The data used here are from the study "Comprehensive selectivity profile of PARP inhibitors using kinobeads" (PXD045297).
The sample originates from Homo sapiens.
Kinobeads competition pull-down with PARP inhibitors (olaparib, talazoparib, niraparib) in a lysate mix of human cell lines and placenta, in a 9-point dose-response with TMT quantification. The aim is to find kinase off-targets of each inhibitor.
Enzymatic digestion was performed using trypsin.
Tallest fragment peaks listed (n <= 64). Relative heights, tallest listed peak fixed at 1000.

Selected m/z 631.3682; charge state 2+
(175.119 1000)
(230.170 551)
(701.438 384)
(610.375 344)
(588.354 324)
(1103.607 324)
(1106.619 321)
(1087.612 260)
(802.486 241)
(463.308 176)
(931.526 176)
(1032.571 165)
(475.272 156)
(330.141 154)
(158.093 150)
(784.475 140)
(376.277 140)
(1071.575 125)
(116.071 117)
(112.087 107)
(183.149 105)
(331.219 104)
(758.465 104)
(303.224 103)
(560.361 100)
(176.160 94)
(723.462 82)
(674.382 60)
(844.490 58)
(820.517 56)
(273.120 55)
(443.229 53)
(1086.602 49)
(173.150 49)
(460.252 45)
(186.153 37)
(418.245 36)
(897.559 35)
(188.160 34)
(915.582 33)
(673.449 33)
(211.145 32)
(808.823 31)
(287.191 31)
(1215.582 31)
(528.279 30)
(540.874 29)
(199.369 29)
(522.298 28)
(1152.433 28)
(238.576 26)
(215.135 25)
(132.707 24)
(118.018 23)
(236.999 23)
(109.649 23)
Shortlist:
1) (tmt)-TSGLLTIGDR (very strong, 99%)
Chemical formula: C51[13C]4H97N14[15N]O18
Mass error: -1.7 ppm
Protein: ATP-citrate synthase (ACLY, P53396)
Location: 925-934
Organism: Homo sapiens
Termini: one end was not made by the enzyme
Stretches of unproven order: G8-D9
Fragment ions: {"imm. R-NH3": 112.09, "y1-NH3": 158.09, "y1": 175.12, "tag ion": 230.17, "y2-NH3": 273.12, "a1": 303.22, "y3-NH3": 330.14, "b1": 331.22, "b2": 418.25, "y4-NH3": 443.23, "y4": 460.25, "b3": 475.27, "a4": 560.36, "b4": 588.35, "a5": 673.45, "y6": 674.38, "b5": 701.44, "b6-H2O": 784.48, "b6": 802.49, "y8": 844.49, "b7-H2O": 897.56, "b7": 915.58, "y9": 931.53, "b9": 1087.61}